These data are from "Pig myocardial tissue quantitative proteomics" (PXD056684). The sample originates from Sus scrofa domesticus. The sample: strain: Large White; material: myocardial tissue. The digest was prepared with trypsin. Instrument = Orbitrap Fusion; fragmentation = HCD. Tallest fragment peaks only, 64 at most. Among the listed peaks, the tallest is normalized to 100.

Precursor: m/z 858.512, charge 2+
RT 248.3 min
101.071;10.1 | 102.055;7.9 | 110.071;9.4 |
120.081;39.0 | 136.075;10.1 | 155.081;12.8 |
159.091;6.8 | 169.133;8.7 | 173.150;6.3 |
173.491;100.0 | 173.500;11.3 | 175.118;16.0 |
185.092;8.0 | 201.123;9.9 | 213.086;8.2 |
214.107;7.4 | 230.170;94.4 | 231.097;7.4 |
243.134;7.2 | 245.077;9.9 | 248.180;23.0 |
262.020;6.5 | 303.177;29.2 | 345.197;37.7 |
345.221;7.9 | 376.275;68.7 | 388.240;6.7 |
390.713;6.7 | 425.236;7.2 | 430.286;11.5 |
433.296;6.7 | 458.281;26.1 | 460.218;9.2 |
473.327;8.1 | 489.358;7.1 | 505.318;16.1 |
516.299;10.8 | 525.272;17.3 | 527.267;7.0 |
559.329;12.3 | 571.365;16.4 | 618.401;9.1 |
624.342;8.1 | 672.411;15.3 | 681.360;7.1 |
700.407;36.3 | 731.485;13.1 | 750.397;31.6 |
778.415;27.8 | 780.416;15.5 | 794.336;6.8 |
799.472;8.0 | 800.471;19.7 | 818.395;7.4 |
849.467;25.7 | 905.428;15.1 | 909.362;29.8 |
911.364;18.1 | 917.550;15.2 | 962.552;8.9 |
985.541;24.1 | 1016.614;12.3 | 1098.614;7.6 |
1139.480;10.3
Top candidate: [+229.1629]-DLLEVADILEK[+229.1629]
Match confidence: 99%
Also possible: -
Modified residues: a TMT 6/10/11-plex tag on the N-terminus and a TMT 6/10/11-plex tag on K11
Elemental formula: C72[13C]8H136N14[15N]2O24
Explained intensity: 38%
Bonds covered: 9 of 10
Neutral mass: 1715.009 Da
Explained peaks:
* 102.055 = immonium E
* 230.170 = tag ion
* 345.197 = b1
* 376.275 = y1
* 430.286 = a2
* 458.281 = b2
* 505.318 = y2
* 571.365 = b3
* 618.401 = y3
* 672.411 = a4
* 700.407 = b4
* 731.485 = y4
* 799.472 = b5
* 917.550 = y6
* 985.541 = b7
* 1016.614 = y7
* 1098.614 = b8
Another precursor seems to contribute: [+229.1629]-ASFTNVIETQFTVSGLTEDQR, 3+, precursor 858.11. Ions: y1 175.118, y2 303.177, b2 388.240, b5 750.397, y7 818.395, b6 849.467, y8 905.428, b7 962.552